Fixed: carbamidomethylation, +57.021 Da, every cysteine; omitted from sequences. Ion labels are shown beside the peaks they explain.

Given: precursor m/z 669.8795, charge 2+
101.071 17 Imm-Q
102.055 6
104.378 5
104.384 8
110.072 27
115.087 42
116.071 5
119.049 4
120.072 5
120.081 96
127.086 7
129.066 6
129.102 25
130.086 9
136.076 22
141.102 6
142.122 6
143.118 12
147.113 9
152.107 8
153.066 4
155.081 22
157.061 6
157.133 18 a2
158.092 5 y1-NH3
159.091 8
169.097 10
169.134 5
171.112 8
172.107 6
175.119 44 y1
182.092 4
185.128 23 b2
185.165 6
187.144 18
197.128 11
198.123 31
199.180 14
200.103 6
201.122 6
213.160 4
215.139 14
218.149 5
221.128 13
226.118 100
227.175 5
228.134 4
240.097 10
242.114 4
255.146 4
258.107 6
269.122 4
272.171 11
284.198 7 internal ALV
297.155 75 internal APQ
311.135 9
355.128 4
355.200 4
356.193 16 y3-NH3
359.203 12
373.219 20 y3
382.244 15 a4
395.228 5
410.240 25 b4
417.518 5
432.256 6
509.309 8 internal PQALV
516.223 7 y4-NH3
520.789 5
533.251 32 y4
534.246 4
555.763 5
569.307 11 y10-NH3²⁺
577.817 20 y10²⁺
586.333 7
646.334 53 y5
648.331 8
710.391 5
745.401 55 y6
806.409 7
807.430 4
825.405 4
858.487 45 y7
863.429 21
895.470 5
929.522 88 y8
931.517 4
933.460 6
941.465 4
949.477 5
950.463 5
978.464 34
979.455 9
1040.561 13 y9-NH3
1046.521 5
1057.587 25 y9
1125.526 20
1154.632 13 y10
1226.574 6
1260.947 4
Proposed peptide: LAPQALVLCPTR
Confidence in the match: 99%
Modified residues: only the fixed ones | Formula: C59H103N17O16S | Mass error: -3.4 ppm | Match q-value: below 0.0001 | Source protein: DEAD/DEAH box helicase (L490_4188, A0ABR4RHV8) | Position in protein: 71-82 | Species: Bordetella bronchiseptica | Observed mass: 1337.744 Da

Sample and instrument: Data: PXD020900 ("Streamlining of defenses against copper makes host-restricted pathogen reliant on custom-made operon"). Source species: Bordetella bronchiseptica. Sample conditions: material: cells; medium: Stainer-Scholte medium. enzyme=trypsin. Instrument of acquisition: Q Exactive.